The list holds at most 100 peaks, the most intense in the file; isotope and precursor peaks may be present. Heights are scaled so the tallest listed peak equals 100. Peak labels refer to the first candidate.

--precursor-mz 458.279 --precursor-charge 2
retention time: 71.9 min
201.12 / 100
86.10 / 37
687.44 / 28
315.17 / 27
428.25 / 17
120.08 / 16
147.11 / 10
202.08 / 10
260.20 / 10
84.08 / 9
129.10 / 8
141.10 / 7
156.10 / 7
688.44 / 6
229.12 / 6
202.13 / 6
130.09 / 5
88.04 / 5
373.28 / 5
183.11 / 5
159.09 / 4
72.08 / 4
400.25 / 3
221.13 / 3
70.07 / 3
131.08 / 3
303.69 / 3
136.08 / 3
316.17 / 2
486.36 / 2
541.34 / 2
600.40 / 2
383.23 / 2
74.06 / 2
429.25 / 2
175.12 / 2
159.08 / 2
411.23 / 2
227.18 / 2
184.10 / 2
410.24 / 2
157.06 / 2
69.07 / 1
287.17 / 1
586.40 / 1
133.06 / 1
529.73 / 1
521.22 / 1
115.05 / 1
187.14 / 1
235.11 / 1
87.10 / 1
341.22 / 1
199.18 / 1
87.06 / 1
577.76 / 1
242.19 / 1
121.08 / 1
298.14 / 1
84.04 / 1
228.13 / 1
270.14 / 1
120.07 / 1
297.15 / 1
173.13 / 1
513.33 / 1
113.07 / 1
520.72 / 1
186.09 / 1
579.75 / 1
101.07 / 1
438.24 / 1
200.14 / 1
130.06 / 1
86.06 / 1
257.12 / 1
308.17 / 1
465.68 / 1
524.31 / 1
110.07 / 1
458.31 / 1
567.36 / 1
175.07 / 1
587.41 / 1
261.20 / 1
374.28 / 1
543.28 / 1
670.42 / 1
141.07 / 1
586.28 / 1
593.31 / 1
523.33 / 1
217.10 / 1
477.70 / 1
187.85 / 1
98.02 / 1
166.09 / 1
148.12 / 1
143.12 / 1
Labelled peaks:
147.11: y1
260.20: y2
373.28: y3
486.36: y4
600.40: y5
687.44: y6
229.12: b2
543.28: b5
129.10: y1-H2O
130.09: y1-NH3
242.19: y2-H2O
298.14: b3-H2O
88.04: a1
201.12: a2
199.18: LL-CO internal
200.14: NL-CO internal
202.08: SN internal
227.18: LL internal
228.13: NL internal
297.15: ISN-H2O internal
315.17: ISN internal
341.22: NLL internal
428.25: ISNL internal
84.08: immonium K-NH3
86.10: immonium L/I
87.06: immonium N
87.10: immonium L/I isotope
148.12: y1 isotope
202.13: a2 isotope
261.20: y2 isotope
316.17: ISN internal isotope
374.28: y3 isotope
429.25: ISNL internal isotope
688.44: y6 isotope
Shortlist: {"DISNLLIK": "99%"}
Mods: none
Molecular formula: C41H74N10O13
Calculated mass: 914.5437 Da
Backbone bonds with an ion: 6 of 7
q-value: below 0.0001
Protein match: ATP phosphoribosyltransferase regulatory subunit (hisZ, Q8DTQ5)
Residues: 27-34
Precursor neutral mass: 914.543 Da
Stretches of unproven order: D1-I2

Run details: Organism of origin: Streptococcus mutans serotype C. The peptides come from proteins digested with trypsin. Analysis was carried out on Q Exactive HF.